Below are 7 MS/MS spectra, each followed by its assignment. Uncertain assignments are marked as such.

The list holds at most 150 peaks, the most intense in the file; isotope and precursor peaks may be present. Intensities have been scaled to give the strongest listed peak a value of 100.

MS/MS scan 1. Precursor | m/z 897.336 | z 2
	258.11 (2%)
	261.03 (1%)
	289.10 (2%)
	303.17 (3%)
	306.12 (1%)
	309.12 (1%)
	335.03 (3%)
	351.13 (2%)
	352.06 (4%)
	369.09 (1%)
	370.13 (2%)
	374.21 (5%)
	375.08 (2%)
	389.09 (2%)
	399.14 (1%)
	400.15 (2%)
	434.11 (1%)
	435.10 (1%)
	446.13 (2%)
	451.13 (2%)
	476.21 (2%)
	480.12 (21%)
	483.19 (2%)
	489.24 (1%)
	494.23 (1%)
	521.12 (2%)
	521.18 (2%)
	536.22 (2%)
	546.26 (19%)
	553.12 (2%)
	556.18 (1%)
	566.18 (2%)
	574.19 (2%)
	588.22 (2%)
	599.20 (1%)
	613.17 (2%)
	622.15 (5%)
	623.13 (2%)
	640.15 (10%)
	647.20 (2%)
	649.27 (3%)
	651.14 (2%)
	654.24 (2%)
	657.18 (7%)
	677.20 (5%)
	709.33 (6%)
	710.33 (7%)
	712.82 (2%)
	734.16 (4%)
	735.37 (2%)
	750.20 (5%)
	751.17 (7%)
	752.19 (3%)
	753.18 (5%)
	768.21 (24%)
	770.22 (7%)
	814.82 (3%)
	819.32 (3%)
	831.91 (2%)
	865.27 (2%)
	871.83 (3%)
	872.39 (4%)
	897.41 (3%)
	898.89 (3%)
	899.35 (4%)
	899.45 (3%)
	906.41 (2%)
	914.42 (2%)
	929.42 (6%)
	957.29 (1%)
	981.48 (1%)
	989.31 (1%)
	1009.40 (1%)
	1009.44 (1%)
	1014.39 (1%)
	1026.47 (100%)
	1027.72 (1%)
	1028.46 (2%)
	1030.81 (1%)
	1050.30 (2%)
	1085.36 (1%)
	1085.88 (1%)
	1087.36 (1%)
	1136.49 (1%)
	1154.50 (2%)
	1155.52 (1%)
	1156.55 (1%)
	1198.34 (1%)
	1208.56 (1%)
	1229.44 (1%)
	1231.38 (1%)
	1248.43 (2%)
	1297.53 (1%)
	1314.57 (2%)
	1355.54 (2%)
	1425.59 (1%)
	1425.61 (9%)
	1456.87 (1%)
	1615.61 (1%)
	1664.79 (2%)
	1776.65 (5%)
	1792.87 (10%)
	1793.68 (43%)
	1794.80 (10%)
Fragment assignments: 303.17 = y2, 374.21 = y3, 489.24 = y4, 546.26 = y5, 709.33 = y6, 872.39 = y7, 929.42 = y8, 1026.47 = y9, 1154.50 = y10, 1314.57 = y11, 352.06 = b2, 480.12 = b3, 640.15 = b4, 768.21 = b5, 865.27 = b6, 1085.36 = b8, 1248.43 = b9, 1009.44 = y9-NH3, 1136.49 = y10-H2O, 1297.53 = y11-NH3, 649.27 = y11-NH3²⁺, 1425.61 = y12-NH3, 712.82 = y12-H2O²⁺, 622.15 = b4-H2O, 623.13 = b4-NH3, 750.20 = b5-H2O, 751.17 = b5-NH3, 1231.38 = b9-NH3, 1793.68 = prec, 289.10 = internal-QC[Carbamidomethyl]
Top hit: C[Cysteinyl]EQC[Carbamidomethyl]QPGYYGDAQR (probable)
Formula: C71H104N22O27S3
Neutral mass: 1792.657 Da

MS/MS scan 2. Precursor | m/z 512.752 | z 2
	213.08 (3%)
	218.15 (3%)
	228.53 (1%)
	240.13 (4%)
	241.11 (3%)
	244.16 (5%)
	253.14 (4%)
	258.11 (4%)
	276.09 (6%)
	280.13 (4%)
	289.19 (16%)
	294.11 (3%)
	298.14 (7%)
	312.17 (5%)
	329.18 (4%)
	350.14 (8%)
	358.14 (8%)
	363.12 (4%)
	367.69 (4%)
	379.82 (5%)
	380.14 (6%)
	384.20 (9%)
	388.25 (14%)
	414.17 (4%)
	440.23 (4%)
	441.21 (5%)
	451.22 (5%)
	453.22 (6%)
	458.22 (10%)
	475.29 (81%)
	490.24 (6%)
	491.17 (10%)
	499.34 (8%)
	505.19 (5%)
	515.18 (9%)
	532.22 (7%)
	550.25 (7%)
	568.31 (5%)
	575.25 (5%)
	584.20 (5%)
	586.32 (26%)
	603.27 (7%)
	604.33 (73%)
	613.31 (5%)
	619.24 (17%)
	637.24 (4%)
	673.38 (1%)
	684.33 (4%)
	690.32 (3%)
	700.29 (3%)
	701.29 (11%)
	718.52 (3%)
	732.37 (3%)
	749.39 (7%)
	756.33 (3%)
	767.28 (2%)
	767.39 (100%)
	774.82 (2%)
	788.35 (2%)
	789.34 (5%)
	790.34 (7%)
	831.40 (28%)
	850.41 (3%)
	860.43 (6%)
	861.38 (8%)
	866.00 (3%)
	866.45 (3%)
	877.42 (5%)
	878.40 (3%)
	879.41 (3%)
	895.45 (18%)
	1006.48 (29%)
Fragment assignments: 218.15 = y2, 289.19 = y3, 388.25 = y4, 475.29 = y5, 604.33 = y6, 767.39 = y7, 384.20 = y7²⁺, 895.45 = y8, 258.11 = b2, 637.24 = b5, 878.40 = b8, 586.32 = y6-H2O, 749.39 = y7-H2O, 619.24 = b5-H2O, 789.34 = b7-H2O, 861.38 = b8-NH3, 329.18 = internal-SVAA, 380.14 = internal-YES
Top hit: Q[Deamidated]QYESVAAK (probable)
Formula: C44H69N11O17
Neutral mass: 1023.489 Da

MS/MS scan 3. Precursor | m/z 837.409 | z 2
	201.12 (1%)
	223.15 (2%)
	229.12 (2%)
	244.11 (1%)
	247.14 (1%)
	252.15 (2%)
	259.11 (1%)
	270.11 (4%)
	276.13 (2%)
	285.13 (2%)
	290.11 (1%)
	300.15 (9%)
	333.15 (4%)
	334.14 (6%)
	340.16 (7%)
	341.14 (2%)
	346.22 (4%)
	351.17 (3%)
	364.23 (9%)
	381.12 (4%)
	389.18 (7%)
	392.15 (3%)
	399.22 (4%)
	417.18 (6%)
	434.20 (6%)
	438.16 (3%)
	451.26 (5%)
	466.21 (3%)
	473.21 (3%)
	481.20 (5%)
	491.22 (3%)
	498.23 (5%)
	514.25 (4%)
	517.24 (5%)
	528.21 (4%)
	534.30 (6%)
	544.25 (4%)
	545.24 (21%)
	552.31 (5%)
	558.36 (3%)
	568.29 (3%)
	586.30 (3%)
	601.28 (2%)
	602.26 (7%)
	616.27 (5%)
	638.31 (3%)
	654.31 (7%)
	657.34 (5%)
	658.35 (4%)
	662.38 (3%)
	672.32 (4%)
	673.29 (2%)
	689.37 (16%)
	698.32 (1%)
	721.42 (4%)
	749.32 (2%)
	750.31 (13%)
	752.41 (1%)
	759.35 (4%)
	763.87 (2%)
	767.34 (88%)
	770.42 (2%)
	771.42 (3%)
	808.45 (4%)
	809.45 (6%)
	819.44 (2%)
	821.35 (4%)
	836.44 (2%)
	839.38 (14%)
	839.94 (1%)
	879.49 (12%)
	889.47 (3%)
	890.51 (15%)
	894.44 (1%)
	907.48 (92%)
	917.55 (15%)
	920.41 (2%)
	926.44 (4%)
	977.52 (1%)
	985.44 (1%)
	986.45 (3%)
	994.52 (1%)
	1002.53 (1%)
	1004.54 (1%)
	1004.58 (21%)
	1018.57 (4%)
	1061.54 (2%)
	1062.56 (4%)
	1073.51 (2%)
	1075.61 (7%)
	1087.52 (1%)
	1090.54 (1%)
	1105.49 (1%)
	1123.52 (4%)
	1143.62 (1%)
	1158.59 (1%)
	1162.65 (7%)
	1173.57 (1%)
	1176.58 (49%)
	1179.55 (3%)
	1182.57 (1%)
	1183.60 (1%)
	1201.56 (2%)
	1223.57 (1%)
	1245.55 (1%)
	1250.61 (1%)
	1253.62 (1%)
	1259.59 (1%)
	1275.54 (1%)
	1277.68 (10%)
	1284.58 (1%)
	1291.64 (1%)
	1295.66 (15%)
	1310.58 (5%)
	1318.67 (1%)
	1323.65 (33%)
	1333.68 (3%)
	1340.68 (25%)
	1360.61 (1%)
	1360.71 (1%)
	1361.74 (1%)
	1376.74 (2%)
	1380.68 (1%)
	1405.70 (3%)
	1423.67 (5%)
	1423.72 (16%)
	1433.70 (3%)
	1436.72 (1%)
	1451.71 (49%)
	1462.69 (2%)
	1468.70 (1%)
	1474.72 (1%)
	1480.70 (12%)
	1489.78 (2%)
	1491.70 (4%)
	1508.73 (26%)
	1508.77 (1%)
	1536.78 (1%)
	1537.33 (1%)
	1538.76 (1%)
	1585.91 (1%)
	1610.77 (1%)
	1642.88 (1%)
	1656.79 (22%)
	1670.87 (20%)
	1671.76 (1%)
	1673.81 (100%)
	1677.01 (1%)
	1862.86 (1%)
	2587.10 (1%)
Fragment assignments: 351.17 = y3, 498.23 = y4, 767.34 = y7, 985.44 = y9, 1310.58 = y12, 1423.67 = y13, 364.23 = b3, 451.26 = b4, 552.31 = b5, 689.37 = b6, 907.48 = b8, 1061.54 = b10, 1176.58 = b11, 1323.65 = b12, 1451.71 = b13, 1508.73 = b14, 333.15 = y3-H2O, 334.14 = y3-NH3, 481.20 = y4-NH3, 749.32 = y7-H2O, 750.31 = y7-NH3, 821.35 = y8-NH3, 346.22 = b3-H2O, 534.30 = b5-H2O, 889.47 = b8-H2O, 1433.70 = b13-H2O, 1491.70 = b14-NH3, 223.15 = a2, 879.49 = a8, 1295.66 = a12, 1423.72 = a13, 1673.81 = prec, 201.12 = internal-IS, 270.11 = internal-PGD, 285.13 = internal-HF, 341.14 = internal-APGD, 417.18 = internal-PGDF, 473.21 = internal-STHF, 545.24 = internal-PGDFQ, 602.26 = internal-PGDFQG
Top hit: HLISTHFAPGDFQGF (confident)
Formula: C79H108N20O21
Neutral mass: 1672.803 Da

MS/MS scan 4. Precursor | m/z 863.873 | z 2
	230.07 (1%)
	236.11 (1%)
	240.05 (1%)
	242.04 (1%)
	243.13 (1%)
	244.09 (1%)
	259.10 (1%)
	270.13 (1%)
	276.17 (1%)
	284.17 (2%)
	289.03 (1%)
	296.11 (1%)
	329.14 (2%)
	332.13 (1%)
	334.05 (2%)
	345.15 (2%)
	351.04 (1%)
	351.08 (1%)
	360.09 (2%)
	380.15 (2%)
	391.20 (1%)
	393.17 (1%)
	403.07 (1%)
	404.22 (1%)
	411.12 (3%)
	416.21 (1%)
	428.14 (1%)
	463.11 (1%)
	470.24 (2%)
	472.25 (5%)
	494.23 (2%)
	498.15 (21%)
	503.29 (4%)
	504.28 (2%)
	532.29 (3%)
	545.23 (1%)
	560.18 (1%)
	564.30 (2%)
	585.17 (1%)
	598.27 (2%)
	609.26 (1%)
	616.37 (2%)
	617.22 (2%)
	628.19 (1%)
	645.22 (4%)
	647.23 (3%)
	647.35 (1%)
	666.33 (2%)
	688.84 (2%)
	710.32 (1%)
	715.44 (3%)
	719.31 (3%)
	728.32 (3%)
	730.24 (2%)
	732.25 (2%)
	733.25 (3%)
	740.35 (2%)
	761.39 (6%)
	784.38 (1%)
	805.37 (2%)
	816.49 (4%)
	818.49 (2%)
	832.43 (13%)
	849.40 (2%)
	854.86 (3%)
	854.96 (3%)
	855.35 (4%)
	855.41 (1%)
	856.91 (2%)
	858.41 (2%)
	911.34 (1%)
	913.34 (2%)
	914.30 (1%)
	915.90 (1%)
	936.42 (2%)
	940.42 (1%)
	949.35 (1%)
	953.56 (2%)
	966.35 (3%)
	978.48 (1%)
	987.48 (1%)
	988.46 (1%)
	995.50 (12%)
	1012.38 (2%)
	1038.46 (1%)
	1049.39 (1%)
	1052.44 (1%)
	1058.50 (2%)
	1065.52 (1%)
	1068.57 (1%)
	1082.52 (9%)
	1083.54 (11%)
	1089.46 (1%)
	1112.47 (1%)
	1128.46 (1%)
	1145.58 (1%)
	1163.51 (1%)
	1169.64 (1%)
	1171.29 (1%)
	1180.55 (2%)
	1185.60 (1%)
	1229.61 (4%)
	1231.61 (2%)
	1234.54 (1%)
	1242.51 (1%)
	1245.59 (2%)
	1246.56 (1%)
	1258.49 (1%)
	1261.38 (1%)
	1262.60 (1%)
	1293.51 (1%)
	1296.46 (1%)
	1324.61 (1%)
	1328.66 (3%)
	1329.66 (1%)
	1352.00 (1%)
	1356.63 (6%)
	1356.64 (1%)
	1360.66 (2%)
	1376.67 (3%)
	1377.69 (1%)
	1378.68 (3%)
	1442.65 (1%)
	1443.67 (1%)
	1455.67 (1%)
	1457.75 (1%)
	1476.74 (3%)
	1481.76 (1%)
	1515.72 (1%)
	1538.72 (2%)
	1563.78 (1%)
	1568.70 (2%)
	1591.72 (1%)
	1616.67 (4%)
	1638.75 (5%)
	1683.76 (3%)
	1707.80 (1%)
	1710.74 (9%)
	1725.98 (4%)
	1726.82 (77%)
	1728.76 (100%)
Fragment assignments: 284.17 = y2, 532.29 = y4, 761.39 = y6, 832.43 = y7, 995.50 = y8, 1082.52 = y9, 1229.61 = y10, 1376.67 = y11, 688.84 = y11²⁺, 351.08 = b2, 498.15 = b3, 645.22 = b4, 732.25 = b5, 966.35 = b7, 978.48 = y8-NH3, 1065.52 = y9-NH3, 334.05 = b2-NH3, 628.19 = b4-NH3, 1049.39 = b8-H2O, 617.22 = a4, 854.86 = prec-H2O²⁺, 855.35 = prec-NH3²⁺
Top hit: C[Cysteinyl]QFFSYATQTFHK (probable)
Formula: C78H107N19O22S2
Neutral mass: 1725.731 Da

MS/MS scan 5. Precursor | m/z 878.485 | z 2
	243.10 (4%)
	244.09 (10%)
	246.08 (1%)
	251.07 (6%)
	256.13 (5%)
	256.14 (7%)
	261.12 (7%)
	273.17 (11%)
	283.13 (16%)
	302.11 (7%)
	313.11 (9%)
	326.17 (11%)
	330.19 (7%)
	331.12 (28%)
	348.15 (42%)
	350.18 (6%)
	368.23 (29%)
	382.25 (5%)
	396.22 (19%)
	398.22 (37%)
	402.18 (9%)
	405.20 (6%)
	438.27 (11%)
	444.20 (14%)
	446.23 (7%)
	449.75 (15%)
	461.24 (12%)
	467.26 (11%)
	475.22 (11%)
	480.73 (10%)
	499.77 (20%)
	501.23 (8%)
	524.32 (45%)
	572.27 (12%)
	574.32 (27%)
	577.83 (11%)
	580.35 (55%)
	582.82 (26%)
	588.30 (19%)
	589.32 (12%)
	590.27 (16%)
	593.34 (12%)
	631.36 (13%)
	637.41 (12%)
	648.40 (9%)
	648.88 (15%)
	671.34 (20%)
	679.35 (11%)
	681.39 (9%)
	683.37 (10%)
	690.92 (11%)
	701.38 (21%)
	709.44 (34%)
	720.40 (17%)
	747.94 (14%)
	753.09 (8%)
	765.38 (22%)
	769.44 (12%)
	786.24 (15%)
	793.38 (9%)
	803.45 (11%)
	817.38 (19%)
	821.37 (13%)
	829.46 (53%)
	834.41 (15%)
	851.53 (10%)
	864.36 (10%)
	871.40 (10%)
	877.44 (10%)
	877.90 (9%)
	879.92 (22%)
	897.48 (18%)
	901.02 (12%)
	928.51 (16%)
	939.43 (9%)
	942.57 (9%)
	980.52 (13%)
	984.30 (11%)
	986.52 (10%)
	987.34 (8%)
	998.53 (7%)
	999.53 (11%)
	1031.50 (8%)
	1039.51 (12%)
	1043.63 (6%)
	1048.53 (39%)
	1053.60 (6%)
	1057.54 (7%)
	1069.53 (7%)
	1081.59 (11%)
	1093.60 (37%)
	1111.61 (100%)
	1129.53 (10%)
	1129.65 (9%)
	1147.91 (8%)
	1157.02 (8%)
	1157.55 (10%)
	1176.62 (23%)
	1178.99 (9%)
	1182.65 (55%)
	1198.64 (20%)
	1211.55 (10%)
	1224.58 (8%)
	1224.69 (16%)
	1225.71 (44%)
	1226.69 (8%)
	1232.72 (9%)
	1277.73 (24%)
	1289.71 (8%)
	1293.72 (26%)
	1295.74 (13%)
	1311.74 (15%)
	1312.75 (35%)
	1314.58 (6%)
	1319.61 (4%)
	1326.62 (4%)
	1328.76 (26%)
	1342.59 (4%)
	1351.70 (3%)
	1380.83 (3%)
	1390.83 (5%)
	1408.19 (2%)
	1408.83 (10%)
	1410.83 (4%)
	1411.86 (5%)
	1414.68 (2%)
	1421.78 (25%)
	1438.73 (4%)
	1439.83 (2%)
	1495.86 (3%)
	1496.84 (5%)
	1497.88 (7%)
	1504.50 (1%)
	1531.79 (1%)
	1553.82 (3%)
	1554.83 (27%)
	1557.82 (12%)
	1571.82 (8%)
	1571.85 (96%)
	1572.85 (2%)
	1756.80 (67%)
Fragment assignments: 261.12 = y2, 348.15 = y3, 461.24 = y4, 574.32 = y5, 1048.53 = y9, 1176.62 = y10, 1289.71 = y11, 1571.85 = y14, 467.26 = b5, 580.35 = b6, 1081.59 = b10, 1182.65 = b11, 1295.74 = b12, 1408.83 = b13, 1495.86 = b14, 244.09 = y2-NH3, 331.12 = y3-NH3, 444.20 = y4-NH3, 1031.50 = y9-NH3, 1553.82 = y14-H2O, 1554.83 = y14-NH3, 582.82 = b11-H2O²⁺, 1277.73 = b12-H2O, 1390.83 = b13-H2O, 803.45 = b15-H2O²⁺, 396.22 = internal-LPGQ, 475.22 = internal-PFET, 524.32 = internal-PGQLK, 588.30 = internal-PFETL, 701.38 = internal-PFETLL, 1572.85 = y14 isotope
Top hit: ALPGQLKPFETLLSQN (confident)
Formula: C80H130N20O24
Neutral mass: 1754.955 Da

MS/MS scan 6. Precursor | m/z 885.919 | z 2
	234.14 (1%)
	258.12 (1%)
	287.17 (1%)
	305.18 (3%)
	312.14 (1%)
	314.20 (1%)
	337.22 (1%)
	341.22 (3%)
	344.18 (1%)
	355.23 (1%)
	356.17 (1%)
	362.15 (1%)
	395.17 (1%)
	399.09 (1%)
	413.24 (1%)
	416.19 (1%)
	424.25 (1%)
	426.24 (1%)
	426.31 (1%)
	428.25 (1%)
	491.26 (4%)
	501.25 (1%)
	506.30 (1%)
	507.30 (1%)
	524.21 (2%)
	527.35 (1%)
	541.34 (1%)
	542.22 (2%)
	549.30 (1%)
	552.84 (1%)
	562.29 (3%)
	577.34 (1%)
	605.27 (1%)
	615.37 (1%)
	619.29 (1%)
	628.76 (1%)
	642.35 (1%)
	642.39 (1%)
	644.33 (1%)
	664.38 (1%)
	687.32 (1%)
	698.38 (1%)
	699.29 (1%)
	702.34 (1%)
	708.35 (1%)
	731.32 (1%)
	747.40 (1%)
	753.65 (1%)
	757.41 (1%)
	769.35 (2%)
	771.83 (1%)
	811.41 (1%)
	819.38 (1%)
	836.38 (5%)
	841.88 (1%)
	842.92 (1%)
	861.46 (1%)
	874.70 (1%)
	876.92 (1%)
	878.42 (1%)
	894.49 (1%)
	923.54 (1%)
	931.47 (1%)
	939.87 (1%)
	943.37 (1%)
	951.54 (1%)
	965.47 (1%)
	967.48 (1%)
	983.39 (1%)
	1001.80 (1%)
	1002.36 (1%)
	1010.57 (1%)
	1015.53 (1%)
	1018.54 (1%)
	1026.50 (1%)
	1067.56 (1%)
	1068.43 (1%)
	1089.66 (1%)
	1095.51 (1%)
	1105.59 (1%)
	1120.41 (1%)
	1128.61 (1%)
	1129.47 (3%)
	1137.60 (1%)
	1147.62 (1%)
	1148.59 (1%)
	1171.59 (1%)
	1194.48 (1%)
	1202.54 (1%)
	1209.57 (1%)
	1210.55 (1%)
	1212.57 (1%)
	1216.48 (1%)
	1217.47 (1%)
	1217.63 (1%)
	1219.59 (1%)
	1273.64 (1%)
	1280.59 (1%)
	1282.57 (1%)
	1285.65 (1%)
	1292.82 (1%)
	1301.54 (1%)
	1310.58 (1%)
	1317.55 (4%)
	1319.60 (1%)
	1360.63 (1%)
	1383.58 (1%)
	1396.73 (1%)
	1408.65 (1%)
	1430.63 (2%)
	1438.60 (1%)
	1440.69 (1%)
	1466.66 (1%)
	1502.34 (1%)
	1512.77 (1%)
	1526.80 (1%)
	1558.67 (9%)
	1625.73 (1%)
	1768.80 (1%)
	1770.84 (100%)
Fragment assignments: 234.14 = y2, 305.18 = y3, 491.26 = y4, 562.29 = y5, 699.29 = y6, 943.37 = y8, 1129.47 = y9, 1216.48 = y10, 1317.55 = y11, 1430.63 = y12, 1558.67 = y13, 836.38 = y14²⁺, 341.22 = b3, 642.39 = b6, 1280.59 = b11, 1466.66 = b12, 287.17 = y3-H2O, 876.92 = prec-H2O²⁺, 355.23 = internal-LQL, 416.19 = internal-AWAS
Top hit: VLQLTSWDEDAWASK with a sodium ion in place of a proton (+21.982 Da); the site is not settled (probable)
Neutral mass: 1769.823 Da

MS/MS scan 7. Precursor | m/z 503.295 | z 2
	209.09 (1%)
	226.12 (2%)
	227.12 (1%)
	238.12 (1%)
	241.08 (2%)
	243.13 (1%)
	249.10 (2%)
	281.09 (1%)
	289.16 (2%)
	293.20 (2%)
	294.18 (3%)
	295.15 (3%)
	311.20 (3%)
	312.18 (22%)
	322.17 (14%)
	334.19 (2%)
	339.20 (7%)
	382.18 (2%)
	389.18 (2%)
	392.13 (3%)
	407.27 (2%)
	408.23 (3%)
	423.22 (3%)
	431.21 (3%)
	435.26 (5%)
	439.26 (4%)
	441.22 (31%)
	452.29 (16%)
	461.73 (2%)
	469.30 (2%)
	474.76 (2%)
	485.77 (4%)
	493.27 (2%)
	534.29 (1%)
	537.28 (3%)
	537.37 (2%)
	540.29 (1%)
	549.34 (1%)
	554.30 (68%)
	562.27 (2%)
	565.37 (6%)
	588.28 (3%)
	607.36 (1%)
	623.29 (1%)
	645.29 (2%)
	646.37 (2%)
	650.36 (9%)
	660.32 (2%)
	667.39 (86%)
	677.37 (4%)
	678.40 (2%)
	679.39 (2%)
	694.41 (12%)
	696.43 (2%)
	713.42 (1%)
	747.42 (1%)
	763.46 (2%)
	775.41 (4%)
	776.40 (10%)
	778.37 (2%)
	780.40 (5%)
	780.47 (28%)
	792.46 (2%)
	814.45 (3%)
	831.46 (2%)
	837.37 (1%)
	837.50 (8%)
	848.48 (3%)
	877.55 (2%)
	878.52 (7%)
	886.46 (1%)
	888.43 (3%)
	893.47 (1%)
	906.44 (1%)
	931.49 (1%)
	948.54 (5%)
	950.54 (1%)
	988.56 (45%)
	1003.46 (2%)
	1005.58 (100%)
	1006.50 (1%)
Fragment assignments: 441.22 = y3, 554.30 = y4, 667.39 = y5, 334.19 = y5²⁺, 780.47 = y6, 226.12 = b2, 339.20 = b3, 452.29 = b4, 565.37 = b5, 537.28 = y4-NH3, 650.36 = y5-NH3, 322.17 = b3-NH3, 435.26 = b4-NH3, 814.45 = b7-NH3, 537.37 = a5, 1005.58 = prec, 493.27 = internal-LLHE, 227.12 = b2 isotope
Top hit: [Delta:H(2)C(2)]-QAILLHER (unlikely)
Neutral mass: 1004.575 Da

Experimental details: Species sampled: Homo sapiens. Enzymatic digestion was performed using trypsin. Source instrument: timsTOF Pro. Peaks come from MaxQuant's processed lists, in which most multiply charged fragments are given as 1+.